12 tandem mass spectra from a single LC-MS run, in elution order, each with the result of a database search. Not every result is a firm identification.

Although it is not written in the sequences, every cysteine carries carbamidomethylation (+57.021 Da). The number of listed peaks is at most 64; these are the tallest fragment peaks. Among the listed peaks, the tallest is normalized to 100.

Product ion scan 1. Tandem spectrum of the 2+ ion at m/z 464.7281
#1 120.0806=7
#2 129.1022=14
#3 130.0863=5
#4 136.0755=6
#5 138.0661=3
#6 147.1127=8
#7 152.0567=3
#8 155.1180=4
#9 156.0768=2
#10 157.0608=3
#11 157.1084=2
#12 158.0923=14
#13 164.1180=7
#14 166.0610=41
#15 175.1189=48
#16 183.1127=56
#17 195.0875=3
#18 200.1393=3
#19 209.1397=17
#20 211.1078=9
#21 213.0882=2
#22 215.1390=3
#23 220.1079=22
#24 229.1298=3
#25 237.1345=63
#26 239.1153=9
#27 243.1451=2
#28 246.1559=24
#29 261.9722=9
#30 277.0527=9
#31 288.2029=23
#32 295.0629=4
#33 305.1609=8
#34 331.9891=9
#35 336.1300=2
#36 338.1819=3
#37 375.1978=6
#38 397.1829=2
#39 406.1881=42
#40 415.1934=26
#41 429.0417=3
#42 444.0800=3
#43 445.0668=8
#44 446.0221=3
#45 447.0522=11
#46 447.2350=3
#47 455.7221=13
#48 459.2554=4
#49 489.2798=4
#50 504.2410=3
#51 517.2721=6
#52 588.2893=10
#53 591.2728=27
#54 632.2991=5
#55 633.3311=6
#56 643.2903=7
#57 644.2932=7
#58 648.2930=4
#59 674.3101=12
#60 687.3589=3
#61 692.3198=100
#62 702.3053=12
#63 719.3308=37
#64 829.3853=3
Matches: {"VHTSEEAR": "high, 99%"}
Bond coverage: 7 of 7
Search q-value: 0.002
Source protein: Exportin-T (XPOT, O43592)
Protein's organism: Homo sapiens
Measured neutral mass: 927.442 Da
Peak identities: {"157.11": "y1-H2O", "158.09": "y1-NH3", "175.12": "y1", "209.14": "a2", "229.13": "y2-NH3", "237.13": "b2", "239.12": "int HT", "246.16": "y2", "338.18": "b3", "375.20": "y3", "406.19": "y7-H2O++", "415.19": "y7++", "455.72": "prec-H2O++", "504.24": "y4", "591.27": "y5", "674.31": "y6-H2O", "692.32": "y6", "829.39": "y7"}

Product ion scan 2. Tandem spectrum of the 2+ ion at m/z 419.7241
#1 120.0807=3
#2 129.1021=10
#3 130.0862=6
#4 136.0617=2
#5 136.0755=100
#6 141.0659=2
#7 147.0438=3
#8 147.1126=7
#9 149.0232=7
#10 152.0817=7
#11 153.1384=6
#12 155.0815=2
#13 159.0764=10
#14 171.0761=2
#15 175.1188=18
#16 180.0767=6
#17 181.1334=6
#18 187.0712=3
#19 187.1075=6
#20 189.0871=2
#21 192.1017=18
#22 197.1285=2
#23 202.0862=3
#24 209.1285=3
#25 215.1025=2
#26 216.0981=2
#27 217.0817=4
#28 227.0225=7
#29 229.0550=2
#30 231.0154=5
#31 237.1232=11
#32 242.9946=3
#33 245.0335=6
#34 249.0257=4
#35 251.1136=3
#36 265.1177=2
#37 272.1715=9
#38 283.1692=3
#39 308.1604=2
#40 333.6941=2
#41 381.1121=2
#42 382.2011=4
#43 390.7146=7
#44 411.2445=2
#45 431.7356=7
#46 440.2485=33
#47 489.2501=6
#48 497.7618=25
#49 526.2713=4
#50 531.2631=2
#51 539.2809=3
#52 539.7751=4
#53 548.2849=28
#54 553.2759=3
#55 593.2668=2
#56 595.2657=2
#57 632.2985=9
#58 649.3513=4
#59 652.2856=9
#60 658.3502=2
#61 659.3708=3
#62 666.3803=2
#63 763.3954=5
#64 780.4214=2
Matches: {"(+42.01)-HAVDGAVK": "low, 40%"}
Measured neutral mass: 837.434 Da
Peak identities: {"129.10": "y1-H2O", "130.09": "y1-NH3", "147.11": "y1", "152.08": "a1", "180.08": "b1", "251.11": "b2", "593.27": "b6", "659.37": "y7"}

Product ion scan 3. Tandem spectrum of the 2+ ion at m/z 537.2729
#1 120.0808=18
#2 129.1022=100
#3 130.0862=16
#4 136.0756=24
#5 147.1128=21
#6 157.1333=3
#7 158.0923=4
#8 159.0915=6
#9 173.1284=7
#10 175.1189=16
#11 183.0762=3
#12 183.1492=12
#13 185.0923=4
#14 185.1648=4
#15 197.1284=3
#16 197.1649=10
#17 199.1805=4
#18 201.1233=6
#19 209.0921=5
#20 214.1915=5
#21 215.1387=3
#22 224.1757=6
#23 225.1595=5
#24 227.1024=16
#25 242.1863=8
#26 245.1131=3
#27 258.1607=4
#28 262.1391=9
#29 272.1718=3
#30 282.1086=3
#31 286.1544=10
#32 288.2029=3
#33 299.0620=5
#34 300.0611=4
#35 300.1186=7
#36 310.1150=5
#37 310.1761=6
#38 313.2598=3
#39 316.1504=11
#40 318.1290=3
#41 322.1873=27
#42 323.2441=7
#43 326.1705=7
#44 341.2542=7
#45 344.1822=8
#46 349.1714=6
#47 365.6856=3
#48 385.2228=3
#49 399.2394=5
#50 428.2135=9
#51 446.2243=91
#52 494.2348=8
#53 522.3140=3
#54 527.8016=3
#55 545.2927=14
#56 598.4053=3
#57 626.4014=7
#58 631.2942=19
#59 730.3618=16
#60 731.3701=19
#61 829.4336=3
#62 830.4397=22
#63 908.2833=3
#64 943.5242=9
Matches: {"(+42.01)-TTVVHGDFR": "fairly high, 85%"}
Bond coverage: 6 of 8
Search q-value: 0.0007
Source protein: Acyl-CoA dehydrogenase family member 10 (ACAD10, Q6JQN1)
Protein's organism: Homo sapiens
Measured neutral mass: 1072.531 Da
Peak identities: {"120.08": "immonium F", "158.09": "y1-NH3", "175.12": "y1", "227.10": "b2-H2O", "245.11": "b2", "310.12": "int HGD", "316.15": "y5++", "322.19": "y2", "326.17": "b3-H2O", "344.18": "b3", "365.69": "y6++", "494.23": "y4", "631.29": "y5", "730.36": "y6", "829.43": "y7"}

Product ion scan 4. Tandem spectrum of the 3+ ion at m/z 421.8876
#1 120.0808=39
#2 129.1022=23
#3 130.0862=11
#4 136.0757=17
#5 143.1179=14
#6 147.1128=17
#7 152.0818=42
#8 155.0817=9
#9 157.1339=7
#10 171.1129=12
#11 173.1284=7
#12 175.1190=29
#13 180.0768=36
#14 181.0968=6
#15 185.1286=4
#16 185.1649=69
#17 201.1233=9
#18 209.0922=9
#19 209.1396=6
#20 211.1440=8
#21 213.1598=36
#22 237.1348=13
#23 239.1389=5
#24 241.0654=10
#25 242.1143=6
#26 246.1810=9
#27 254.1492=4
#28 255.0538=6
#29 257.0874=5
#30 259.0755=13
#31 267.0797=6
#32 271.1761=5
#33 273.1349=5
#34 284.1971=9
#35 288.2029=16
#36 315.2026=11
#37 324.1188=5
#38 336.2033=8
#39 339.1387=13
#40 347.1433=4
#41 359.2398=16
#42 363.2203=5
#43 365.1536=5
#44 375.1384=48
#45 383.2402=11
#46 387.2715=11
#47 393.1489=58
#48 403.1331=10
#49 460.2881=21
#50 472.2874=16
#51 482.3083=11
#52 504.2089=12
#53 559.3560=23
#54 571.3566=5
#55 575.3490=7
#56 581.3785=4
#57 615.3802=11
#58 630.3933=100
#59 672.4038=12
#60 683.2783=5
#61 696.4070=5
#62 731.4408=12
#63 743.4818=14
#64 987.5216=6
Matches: {"(+42.01)-HPGSFDVVHVK": "medium, 70%"}
Measured neutral mass: 1262.641 Da
Peak identities: {"120.08": "immonium F", "129.10": "y1-H2O", "130.09": "y1-NH3", "147.11": "y1", "152.08": "a1", "180.08": "b1", "246.18": "y2", "383.24": "y3", "482.31": "y4", "581.38": "y5", "683.28": "b6", "696.41": "y6", "987.52": "y9"}

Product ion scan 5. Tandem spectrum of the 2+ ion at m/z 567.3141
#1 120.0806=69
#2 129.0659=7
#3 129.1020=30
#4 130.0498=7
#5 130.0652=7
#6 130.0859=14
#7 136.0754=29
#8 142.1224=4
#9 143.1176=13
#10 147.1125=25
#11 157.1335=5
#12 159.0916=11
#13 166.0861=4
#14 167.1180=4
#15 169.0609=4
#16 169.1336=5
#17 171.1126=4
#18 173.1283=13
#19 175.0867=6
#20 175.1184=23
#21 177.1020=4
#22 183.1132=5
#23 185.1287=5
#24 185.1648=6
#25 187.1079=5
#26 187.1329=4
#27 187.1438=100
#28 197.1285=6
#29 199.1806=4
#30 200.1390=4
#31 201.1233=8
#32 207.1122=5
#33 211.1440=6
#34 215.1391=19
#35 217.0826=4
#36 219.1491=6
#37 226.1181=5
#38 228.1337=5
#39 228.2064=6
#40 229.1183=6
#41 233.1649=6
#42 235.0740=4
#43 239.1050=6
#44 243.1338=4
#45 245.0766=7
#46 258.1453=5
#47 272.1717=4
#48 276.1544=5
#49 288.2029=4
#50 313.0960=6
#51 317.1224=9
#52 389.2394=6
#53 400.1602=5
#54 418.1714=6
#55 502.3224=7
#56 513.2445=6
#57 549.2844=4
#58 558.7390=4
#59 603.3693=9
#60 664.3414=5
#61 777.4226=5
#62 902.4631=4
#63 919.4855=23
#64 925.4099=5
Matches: {"TINW(+15.99)TLLEK": "medium, 75%"}
Measured neutral mass: 1132.614 Da
Peak identities: {"129.10": "y1-H2O", "130.09": "y1-NH3", "147.11": "y1", "159.09": "immonium W", "187.14": "a2", "197.13": "b2-H2O", "215.14": "b2", "258.15": "y2-H2O", "276.15": "y2", "389.24": "y3", "400.16": "int NW(+15.99)T-H2O", "418.17": "int NW(+15.99)T", "502.32": "y4", "513.24": "b4-H2O", "603.37": "y5", "902.46": "y7-NH3", "919.49": "y7"}

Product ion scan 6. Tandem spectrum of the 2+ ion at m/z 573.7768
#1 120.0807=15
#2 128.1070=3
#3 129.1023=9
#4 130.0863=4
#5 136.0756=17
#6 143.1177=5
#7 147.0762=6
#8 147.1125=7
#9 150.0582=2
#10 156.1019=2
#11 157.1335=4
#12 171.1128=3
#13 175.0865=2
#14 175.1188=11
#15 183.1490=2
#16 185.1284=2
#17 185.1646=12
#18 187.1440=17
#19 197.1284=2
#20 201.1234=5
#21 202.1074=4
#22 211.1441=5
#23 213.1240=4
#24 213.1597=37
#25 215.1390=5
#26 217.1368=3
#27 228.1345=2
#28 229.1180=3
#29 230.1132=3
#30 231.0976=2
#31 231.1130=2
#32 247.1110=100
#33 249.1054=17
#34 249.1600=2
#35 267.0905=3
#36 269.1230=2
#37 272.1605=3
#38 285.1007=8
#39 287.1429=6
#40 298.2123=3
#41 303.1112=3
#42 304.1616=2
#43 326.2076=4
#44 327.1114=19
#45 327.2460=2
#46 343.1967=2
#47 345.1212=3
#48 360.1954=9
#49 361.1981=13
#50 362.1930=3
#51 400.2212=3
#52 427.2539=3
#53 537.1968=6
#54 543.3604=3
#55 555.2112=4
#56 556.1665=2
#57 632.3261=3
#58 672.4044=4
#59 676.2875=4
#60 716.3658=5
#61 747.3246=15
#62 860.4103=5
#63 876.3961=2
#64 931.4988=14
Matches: {"(+42.01)-LMLAQDEER": "low, 40%"}
Measured neutral mass: 1145.539 Da
Peak identities: {"128.11": "a1", "156.10": "b1", "175.12": "y1", "287.14": "b2", "304.16": "y2", "400.22": "b3", "676.29": "y5", "747.32": "y6", "860.41": "y7"}

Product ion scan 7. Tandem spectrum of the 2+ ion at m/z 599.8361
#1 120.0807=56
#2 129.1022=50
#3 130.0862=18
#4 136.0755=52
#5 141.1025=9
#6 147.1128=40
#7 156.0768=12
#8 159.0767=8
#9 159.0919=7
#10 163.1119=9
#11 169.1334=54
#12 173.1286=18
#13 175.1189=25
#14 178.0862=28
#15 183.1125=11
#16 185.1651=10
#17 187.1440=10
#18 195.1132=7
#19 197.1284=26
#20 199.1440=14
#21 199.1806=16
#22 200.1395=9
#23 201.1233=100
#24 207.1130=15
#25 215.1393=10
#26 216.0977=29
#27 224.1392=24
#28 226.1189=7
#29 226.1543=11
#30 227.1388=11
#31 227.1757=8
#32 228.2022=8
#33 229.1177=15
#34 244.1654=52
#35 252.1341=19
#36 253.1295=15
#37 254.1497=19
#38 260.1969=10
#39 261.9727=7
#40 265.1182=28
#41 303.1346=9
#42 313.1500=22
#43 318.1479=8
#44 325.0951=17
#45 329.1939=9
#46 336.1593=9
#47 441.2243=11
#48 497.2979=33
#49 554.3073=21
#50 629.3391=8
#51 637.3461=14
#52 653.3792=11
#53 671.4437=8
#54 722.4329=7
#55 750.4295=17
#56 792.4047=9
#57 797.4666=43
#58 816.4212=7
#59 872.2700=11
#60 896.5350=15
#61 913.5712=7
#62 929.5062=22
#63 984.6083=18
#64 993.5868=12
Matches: {"(+42.01)-YPVGVHFLPK": "fairly high, 90%"}
Bond coverage: 5 of 9
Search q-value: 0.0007
Source protein: Adenosylhomocysteinase (AHCY, P23526)
Protein's organism: Homo sapiens
Measured neutral mass: 1197.658 Da
Peak identities: {"120.08": "immonium F", "129.10": "y1-H2O", "130.09": "y1-NH3", "136.08": "immonium Y", "147.11": "y1", "178.09": "a1", "226.15": "y2-H2O", "227.14": "y2-NH3", "244.17": "y2", "254.15": "int PVG", "303.13": "b2", "441.22": "int GVHF", "497.30": "y9++", "637.35": "int PVGVHF", "797.47": "y7", "896.54": "y8", "993.59": "y9"}

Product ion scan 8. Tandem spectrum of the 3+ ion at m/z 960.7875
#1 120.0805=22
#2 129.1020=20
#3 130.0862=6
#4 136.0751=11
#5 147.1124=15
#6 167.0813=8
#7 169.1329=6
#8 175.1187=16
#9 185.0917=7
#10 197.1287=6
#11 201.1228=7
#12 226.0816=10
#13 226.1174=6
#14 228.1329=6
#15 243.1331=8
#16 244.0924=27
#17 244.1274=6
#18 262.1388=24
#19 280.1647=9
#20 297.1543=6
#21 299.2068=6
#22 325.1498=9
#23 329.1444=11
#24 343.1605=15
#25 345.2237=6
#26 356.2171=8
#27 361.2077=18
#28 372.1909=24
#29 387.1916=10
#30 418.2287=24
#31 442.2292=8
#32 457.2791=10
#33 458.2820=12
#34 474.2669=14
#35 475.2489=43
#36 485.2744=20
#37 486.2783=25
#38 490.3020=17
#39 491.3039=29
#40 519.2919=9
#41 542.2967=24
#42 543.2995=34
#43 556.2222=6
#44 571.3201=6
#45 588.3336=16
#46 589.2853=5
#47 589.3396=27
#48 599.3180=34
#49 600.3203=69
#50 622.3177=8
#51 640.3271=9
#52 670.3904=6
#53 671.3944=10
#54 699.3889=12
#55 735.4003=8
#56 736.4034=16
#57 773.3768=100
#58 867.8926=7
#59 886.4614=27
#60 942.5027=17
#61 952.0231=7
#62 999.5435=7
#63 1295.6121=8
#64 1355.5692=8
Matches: {"ENVPSIPVEDDESQNNNLLPSDEGLR": "fairly high, 90%"}
Bond coverage: 9 of 25
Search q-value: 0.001
Source protein: Interleukin-1 receptor-associated kinase 3 (IRAK3, Q9Y616)
Protein's organism: Homo sapiens
Measured neutral mass: 2879.341 Da
Peak identities: {"175.12": "y1", "226.08": "b2-H2O", "244.09": "b2", "325.15": "b3-H2O", "343.16": "b3", "345.22": "y3", "387.19": "y7++", "474.27": "y4", "556.22": "int PVEDD", "622.32": "b6-H2O", "640.33": "b6", "773.38": "y7", "886.46": "y8", "999.54": "y9"}

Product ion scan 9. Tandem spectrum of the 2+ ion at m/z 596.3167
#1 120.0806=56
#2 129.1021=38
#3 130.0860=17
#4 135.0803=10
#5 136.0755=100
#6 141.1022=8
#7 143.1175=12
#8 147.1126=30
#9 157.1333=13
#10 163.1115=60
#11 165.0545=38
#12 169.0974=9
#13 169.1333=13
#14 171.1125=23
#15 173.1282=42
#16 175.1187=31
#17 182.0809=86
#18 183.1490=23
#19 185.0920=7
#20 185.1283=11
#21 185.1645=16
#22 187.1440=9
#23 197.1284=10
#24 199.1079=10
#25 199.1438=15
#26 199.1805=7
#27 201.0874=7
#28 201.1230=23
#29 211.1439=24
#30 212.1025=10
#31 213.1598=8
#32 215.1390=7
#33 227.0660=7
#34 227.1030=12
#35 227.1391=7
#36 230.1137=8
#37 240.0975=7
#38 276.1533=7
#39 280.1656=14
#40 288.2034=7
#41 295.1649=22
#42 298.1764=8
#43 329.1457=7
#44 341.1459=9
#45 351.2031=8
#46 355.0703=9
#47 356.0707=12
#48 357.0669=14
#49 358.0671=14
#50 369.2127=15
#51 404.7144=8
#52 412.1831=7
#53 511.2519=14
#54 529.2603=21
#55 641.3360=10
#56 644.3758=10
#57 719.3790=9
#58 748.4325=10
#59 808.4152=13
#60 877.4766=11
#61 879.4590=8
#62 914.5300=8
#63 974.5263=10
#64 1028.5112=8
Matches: {"VAEQTPLSALY": "fairly high, 85%"}
Bond coverage: 4 of 10
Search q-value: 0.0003
Source protein: Aldehyde dehydrogenase X, mitochondrial (ALDH1B1, P30837)
Protein's organism: Homo sapiens
Measured neutral mass: 1190.619 Da
Peak identities: {"136.08": "immonium Y", "143.12": "a2", "171.11": "b2", "182.08": "y1", "280.17": "int PLS-H2O", "295.16": "y2", "298.18": "int PLS", "329.15": "int AEQ", "369.21": "int PLSA", "511.25": "b5-H2O", "529.26": "b5", "808.42": "b8-H2O", "879.46": "b9-H2O"}

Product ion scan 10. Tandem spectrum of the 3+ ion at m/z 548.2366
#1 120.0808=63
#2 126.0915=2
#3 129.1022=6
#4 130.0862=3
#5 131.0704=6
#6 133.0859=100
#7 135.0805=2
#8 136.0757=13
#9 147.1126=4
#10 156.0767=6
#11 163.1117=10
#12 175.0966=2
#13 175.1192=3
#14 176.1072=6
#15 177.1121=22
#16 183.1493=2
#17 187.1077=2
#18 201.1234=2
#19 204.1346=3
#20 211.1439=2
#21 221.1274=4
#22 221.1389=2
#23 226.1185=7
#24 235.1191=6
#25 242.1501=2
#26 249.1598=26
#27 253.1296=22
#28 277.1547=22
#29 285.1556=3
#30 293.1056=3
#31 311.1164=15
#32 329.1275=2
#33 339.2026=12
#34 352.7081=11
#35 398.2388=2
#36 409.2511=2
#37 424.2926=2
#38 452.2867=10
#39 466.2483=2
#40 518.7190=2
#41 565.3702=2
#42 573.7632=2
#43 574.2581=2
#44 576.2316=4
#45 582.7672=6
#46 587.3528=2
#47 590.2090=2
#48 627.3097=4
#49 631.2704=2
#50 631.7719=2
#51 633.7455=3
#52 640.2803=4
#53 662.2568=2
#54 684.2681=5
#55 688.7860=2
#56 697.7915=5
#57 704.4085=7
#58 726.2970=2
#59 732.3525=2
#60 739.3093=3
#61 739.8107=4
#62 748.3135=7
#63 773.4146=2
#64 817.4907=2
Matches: {"FTDDYQLFEELGK with a calcium ion in place of two protons (+37.947 Da); the site is not settled": "low, 50%"}
Measured neutral mass: 1641.688 Da
Peak identities: {"120.08": "immonium F", "129.10": "y1-H2O", "130.09": "y1-NH3", "136.08": "immonium Y", "147.11": "y1", "187.11": "y2-NH3", "204.13": "y2", "221.13": "a2", "573.76": "y9-H2O++", "574.26": "y9-NH3++", "582.77": "y9++", "631.27": "y10-H2O++", "631.77": "y10-NH3++", "640.28": "y10++", "688.79": "y11-H2O++", "697.79": "y11++", "739.31": "y12-H2O++", "739.81": "y12-NH3++", "748.31": "y12++"}

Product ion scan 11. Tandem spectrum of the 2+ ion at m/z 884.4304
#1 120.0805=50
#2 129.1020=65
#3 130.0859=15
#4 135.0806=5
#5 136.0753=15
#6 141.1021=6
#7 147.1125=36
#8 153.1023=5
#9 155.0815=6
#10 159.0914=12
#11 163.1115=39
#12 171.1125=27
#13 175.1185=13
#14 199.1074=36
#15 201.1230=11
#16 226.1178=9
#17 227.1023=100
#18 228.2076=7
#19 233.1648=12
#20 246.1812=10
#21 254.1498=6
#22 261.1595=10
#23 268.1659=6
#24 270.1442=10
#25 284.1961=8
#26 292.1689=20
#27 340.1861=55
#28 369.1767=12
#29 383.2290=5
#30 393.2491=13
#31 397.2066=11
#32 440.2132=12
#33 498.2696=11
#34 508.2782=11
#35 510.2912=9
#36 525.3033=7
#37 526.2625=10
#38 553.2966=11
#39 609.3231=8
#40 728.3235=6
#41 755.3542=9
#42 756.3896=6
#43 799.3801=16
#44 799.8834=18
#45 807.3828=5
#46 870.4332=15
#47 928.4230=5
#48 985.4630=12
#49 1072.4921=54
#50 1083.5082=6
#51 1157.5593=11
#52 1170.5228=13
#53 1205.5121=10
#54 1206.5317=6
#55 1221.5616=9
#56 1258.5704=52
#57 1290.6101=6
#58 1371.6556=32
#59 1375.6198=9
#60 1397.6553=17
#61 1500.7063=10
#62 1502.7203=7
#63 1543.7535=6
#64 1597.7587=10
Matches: {"(+42.01)-KPELWSDNFTDFVK": "fairly high, 90%"}
Bond coverage: 13 of 13
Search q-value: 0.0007
Source protein: Serine/threonine-protein kinase 4 (STK4, Q13043)
Protein's organism: Homo sapiens
Measured neutral mass: 1766.846 Da
Peak identities: {"120.08": "immonium F", "129.10": "y1-H2O", "130.09": "y1-NH3", "147.11": "y1", "159.09": "immonium W", "171.11": "b1", "246.18": "y2", "268.17": "b2", "340.19": "int PEL", "393.25": "y3", "397.21": "b3", "508.28": "y4", "510.29": "b4", "526.26": "int PELW", "609.32": "y5", "728.32": "int PELWSD", "756.39": "y6", "799.38": "y13++", "799.88": "y13++ iso1", "870.43": "y7", "985.46": "y8", "1072.49": "y9", "1258.57": "y10", "1371.66": "y11", "1375.62": "b11", "1500.71": "y12", "1597.76": "y13"}

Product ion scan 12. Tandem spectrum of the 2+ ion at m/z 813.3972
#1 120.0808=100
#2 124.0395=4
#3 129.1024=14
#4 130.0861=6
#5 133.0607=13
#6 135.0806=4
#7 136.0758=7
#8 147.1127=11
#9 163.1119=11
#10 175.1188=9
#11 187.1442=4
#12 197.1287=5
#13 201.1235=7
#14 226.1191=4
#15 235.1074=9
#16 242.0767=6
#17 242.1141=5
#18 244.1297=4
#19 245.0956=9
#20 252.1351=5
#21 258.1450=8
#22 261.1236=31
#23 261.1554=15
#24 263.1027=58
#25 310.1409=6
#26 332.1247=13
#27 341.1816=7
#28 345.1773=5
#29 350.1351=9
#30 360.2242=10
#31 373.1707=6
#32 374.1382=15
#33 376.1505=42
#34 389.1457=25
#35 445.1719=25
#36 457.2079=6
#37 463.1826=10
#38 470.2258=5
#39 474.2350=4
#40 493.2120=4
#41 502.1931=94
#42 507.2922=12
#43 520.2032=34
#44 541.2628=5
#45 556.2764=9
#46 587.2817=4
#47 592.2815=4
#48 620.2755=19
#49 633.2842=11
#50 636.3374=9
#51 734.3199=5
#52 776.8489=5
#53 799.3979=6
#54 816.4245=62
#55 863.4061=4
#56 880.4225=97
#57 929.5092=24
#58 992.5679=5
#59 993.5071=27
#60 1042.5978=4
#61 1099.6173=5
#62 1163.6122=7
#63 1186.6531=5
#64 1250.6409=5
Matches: {"(+42.01)-AFDSGIIPM(+15.99)EFVNK": "fairly high, 90%"}
Bond coverage: 11 of 13
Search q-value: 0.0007
Source protein: ATP-citrate synthase (ACLY, P53396)
Protein's organism: Homo sapiens
Measured neutral mass: 1624.780 Da
Peak identities: {"120.08": "immonium F", "129.10": "y1-H2O", "130.09": "y1-NH3", "147.11": "y1", "235.11": "int FD-CO", "244.13": "y2-NH3", "245.10": "int PM(+15.99)", "258.15": "int SGI", "261.12": "b2", "261.16": "y2", "263.10": "int FD", "332.12": "int FDS-H2O", "350.14": "int FDS", "360.22": "y3", "373.17": "int DSGI", "374.14": "int PM(+15.99)E", "376.15": "b3", "445.17": "b4-H2O", "463.18": "b4", "502.19": "b5-H2O", "507.29": "y4", "520.20": "b5", "620.28": "int PM(+15.99)EFV", "633.28": "b6", "636.34": "y5", "734.32": "int PM(+15.99)EFVN", "816.42": "y7-CH4SO", "880.42": "y7", "929.51": "y8-CH4SO", "993.51": "y8", "1042.60": "y9-CH4SO", "1099.62": "y10-CH4SO", "1163.61": "y10", "1186.65": "y11-CH4SO", "1250.64": "y11"}

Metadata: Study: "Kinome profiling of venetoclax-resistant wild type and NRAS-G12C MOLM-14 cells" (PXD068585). The sample derives from Homo sapiens. Recorded for this sample: strain: MOLM-14; material: cells; genotype: NRAS G12C; extract: multiplexed kinase inhibitor bead enrichment. Protease used: trypsin. The fragmentation method was HCD, and the measurements were made on Q Exactive HF.